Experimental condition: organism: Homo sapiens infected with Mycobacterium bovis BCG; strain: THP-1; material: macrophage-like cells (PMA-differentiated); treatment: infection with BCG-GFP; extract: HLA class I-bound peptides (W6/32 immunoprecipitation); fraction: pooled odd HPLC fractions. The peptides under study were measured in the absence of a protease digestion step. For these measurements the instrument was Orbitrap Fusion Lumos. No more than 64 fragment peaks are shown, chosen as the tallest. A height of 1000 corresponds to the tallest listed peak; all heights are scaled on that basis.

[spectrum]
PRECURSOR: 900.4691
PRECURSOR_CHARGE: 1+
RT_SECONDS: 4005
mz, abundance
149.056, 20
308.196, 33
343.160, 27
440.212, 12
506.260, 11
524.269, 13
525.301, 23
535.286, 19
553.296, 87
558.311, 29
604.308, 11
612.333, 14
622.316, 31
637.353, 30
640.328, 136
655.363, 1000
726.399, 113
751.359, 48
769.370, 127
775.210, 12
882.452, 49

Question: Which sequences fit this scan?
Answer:
  SSAPPLSEL - 0.99

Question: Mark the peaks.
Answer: 558.311 is y5 | 655.363 is y6 | 726.399 is y7 | 343.160 is b4 | 440.212 is b5 | 553.296 is b6 | 640.328 is b7 | 769.370 is b8 | 637.353 is y6-18 | 535.286 is b6-18 | 622.316 is b7-18 | 751.359 is b8-18 | 525.301 is a6 | 612.333 is a7 | 882.452 is prec-18 | 308.196 is int(PPL) | 524.269 is int(PPLSE)